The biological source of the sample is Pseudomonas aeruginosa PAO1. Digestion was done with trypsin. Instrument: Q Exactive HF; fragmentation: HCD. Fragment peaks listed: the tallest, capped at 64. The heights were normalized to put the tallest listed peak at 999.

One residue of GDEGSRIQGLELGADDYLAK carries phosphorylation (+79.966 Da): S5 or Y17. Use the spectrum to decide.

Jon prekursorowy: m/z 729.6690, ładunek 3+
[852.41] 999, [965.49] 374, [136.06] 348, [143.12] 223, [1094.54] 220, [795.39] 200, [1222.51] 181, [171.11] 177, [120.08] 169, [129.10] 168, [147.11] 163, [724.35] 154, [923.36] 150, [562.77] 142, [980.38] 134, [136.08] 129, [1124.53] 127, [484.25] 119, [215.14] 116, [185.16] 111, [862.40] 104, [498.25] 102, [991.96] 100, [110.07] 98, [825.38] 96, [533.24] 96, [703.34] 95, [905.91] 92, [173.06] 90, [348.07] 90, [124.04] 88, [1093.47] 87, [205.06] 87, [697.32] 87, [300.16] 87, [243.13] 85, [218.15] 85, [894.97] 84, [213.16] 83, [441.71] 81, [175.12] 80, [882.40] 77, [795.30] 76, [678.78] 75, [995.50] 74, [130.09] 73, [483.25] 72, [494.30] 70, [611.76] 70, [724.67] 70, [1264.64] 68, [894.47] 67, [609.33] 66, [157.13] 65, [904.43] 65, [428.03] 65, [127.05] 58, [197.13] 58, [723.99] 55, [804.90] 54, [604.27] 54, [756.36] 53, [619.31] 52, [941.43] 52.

Ion(s) y8 at 852.41, y9 at 965.49 and y10 at 1094.54: match for S5, no match for Y17. S5 is the modified position, so the peptide reads GDEGS(ph)RIQGLELGADDYLAK.

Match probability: 99%
Annotated peaks: 129.10: y1-18, 130.09: y1-17, 136.08: imm(Y), 143.12: int GL-28, 147.11: y1, 171.11: int GL, 173.06: b2, 215.14: int LE-28, 218.15: y2, 243.13: int LE, 300.16: int GLE, 441.71: b9-98^2+, 483.25: y9^2+, 494.30: y4, 498.25: b10-98^2+, 562.77: b11-98^2+, 609.33: y5, 611.76: b11^2+, 619.31: b12-98^2+, 697.32: b7-98, 723.99: precursor-17^3+, 724.35: y6, 795.30: b7, 795.39: y7, 825.38: b8-98, 852.41: y8, 882.40: b9-98, 894.47: y17-98^2+, 894.97: y17-98^2+ iso1, 923.36: b8, 965.49: y9, 980.38: b9, 995.50: b10-98, 1093.47: b10, 1094.54: y10, 1124.53: b11-98, 1222.51: b11, 1264.64: y12